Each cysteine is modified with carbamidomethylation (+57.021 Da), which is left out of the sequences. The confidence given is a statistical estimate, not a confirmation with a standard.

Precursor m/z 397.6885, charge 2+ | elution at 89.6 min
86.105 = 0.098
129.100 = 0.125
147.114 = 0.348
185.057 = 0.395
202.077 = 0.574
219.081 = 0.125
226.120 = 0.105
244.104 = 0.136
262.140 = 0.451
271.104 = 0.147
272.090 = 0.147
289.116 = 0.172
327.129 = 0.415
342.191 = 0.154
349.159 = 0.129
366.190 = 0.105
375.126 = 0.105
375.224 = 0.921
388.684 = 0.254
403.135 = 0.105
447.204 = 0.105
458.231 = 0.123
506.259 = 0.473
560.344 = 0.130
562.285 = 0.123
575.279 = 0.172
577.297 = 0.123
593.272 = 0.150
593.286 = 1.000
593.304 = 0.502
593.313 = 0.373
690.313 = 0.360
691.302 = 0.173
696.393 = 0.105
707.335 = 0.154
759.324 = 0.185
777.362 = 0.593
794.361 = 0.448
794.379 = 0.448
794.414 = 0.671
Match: SNSMLDK (0.99)
PTMs: none
Elemental formula: C31H55N9O13S
Bond coverage: 6 of 6
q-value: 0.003
Organism: Helicobacter pylori
Measured neutral mass: 793.362 Da
Explained peaks: y1 = 147.114 | b2-NH3 = 185.057 | internal SM = 219.081 | y2 = 262.140 | b3-H2O = 271.104 | b3-NH3 = 272.090 | b3 = 289.116 | y3 = 375.224 | parent-H2O^2 = 388.684 | b4-NH3 = 403.135 | y4 = 506.259 | y5-H2O = 575.279 | y5 = 593.304 | y6-NH3 = 690.313 | y6 = 707.335

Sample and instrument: Sample conditions: organism: Helicobacter pylori. enzyme=trypsin.